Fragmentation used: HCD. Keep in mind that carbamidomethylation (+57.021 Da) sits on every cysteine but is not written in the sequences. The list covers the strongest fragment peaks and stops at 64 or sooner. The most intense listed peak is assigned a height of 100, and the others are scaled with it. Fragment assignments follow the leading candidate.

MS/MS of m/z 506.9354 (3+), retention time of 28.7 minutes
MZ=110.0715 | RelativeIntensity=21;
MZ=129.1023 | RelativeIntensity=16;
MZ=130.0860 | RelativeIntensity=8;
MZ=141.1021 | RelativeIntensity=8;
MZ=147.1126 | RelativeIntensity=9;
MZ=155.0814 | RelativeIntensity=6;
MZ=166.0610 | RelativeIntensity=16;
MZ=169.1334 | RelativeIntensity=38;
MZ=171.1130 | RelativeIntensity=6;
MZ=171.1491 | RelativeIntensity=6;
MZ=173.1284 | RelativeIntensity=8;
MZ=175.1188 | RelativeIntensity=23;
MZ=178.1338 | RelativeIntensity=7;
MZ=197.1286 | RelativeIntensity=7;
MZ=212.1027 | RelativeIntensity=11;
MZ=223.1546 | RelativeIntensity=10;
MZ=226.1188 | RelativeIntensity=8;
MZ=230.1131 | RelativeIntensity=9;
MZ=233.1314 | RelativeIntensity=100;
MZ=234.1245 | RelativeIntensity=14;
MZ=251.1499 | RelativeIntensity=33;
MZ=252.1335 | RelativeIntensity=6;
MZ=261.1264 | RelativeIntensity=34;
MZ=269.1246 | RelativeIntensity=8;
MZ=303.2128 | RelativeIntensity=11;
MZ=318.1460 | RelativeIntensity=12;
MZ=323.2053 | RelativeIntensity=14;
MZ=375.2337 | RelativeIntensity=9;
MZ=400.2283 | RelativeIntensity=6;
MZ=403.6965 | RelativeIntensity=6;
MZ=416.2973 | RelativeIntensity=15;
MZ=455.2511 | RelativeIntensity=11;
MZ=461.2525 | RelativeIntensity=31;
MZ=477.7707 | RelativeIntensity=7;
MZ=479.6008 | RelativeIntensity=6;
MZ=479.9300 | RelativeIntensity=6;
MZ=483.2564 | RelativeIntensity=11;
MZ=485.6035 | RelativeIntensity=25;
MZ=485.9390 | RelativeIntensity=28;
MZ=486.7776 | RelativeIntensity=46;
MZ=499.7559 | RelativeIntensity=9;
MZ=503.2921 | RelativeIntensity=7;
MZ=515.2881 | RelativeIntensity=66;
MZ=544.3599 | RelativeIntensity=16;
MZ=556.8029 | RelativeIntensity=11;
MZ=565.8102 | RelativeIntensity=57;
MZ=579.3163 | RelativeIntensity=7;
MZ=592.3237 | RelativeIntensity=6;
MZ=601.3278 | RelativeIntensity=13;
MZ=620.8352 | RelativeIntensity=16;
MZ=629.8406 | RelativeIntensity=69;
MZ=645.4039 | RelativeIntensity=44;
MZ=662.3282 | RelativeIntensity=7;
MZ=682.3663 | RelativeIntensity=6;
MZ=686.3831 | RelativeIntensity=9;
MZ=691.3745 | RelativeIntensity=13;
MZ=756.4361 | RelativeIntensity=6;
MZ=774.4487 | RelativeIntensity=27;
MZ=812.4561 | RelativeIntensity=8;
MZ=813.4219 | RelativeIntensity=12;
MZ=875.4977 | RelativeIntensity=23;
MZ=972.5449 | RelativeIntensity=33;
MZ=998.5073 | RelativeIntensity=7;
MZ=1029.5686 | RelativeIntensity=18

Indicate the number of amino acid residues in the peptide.
It contains 14 residues.

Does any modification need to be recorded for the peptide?
Yes: oxidation on M1.

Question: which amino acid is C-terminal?
Arginine, R.

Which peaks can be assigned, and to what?
175.1188 y1 +R; 303.2128 y2 +K; 416.2973 y3 +I; 544.3599 y4 +Q; 645.4039 y5 +T; 323.2053 y5^2; 774.4487 y6 +E; 875.4977 y7 +T; 972.5449 y8 +P; 486.7776 y8^2; 1029.5686 y9 +G; 515.2881 y9^2; 565.8102 y10^2 +T; 601.3278 y11^2 +A; 629.8406 y12^2 +G; 686.3831 y13^2 +L; 261.1264 b2 +M[Oxidation]L; 318.1460 b3 +G; 756.4361 y6-18; 477.7707 y8-18^2; 556.8029 y10-18^2; 592.3237 y11-18^2; 620.8352 y12-18^2; 197.1286 b2-64; 483.2564 b6-64; 233.1314 a2; 485.6035 precursor-64^3; 155.0814 internal GP; 171.1130 internal LG; 212.1027 internal TQ-18; 230.1131 internal TQ; 485.9390 precursor-64^3 isotope

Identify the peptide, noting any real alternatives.
M[Oxidation]LGATGPTETQIKR (confidence 99%)

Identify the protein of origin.
Protein Z-dependent protease inhibitor (SERPINA10, Q9UK55), residues 113 to 126.